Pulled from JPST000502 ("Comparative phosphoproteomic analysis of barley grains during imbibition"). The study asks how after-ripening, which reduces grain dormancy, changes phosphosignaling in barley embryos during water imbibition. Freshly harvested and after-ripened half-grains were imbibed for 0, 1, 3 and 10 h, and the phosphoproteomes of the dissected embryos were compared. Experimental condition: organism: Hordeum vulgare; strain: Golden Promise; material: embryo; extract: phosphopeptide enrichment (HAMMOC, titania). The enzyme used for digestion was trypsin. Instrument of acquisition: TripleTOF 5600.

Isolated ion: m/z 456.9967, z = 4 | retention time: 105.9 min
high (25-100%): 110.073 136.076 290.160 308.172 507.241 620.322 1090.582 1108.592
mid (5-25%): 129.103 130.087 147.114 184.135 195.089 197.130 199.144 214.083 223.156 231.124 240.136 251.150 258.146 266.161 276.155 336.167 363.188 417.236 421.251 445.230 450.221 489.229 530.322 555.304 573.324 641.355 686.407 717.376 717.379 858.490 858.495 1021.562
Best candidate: KHGIHITAYSPLGSSEK, probability 99%
Modifications: none; Calculated mass: 1823.9530 Da; Share of listed intensity explained: 74%; Bonds covered: 12 of 16; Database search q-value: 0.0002; Precursor neutral mass: 1823.958 Da; Residues the ladder does not order: K1-H2, G3-H5, T7-A8
Fragment assignments: imm H 110.073, y1-18 129.103, y1-17 130.087, imm Y 136.076, y1 147.114, internal HG 195.089, internal IH-28 223.156, internal IH 251.150, y2-18 258.146, b2 266.161, y2 276.155, internal HGI 308.172, y3 363.188, internal HGIH 445.230, y4 450.221, y5-18 489.229, y5 507.241, b5 573.324, y6 620.322, b6 686.407, y7 717.379, b8 858.495, b9 1021.562, b10-18 1090.582, b10 1108.592